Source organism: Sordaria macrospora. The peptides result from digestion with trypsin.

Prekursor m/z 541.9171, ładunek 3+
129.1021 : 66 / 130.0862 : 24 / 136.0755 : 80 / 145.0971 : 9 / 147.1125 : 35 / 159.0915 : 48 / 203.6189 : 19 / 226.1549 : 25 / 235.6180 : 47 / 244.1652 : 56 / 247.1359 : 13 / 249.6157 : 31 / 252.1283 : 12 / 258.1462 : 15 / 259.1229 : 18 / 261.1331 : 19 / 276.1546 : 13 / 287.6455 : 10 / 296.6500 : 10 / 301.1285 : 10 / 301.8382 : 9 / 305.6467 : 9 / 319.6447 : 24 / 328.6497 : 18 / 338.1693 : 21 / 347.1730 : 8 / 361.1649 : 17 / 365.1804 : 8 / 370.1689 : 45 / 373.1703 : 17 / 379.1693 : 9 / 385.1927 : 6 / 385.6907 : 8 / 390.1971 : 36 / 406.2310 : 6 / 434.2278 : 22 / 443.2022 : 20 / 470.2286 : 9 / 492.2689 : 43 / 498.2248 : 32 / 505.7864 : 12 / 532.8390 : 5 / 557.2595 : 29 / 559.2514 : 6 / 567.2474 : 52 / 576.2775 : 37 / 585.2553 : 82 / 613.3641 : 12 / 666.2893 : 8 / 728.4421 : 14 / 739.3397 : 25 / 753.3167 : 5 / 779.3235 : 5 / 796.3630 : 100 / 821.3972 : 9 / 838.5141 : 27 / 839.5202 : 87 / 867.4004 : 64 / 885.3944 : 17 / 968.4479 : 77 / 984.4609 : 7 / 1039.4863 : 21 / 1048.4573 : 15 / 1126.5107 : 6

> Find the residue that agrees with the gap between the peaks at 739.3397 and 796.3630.
Subtraction gives 57.0233, which matches the residue mass of glycine (G) (57.0215).

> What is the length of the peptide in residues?
The peptide is 14 residues long.

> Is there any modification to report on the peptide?
Yes, it carries oxidation on M3.

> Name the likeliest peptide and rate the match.
RGM[+15.9949]HSATAGYWNEK
Posterior probability: 0.99

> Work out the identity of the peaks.
796.3630 is y6; 585.2553 is b5; 136.0755 is imm(Y); 968.4479 is y8; 129.1021 is y1-H2O; 867.4004 is y7; 567.2474 is b5-H2O; 159.0915 is imm(W); 370.1689 is y5^2+; 576.2775 is y4; 390.1971 is y3; 147.1125 is y1; 498.2248 is b4; 249.6157 is b4^2+; 557.2595 is a5; 739.3397 is y5; 130.0862 is y1-NH3; 319.6447 is b6-H2O^2+; 434.2278 is b4-CH4SO; 1039.4863 is y9; 443.2022 is b9^2+; 328.6497 is b6^2+; 885.3944 is b9; 361.1649 is b3; 373.1703 is y3-NH3; 1048.4573 is b10; 258.1462 is y2-H2O; 276.1546 is y2; 301.1285 is int WN; 470.2286 is a4; 821.3972 is b9-CH4SO; 379.1693 is b7^2+; 666.2893 is b12-NH3^2+; 984.4609 is b10-CH4SO; 559.2514 is y4-NH3; 1126.5107 is y10; 779.3235 is y6-NH3

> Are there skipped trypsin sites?
The count is 1, after R1.

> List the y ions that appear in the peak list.
y1, y2, y3, y4, y5, y6, y7, y8, y9 and y10.

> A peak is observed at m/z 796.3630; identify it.
The ion y6 accounts for m/z 796.3630: the last 6 residues (GYWNEK), charge 1+.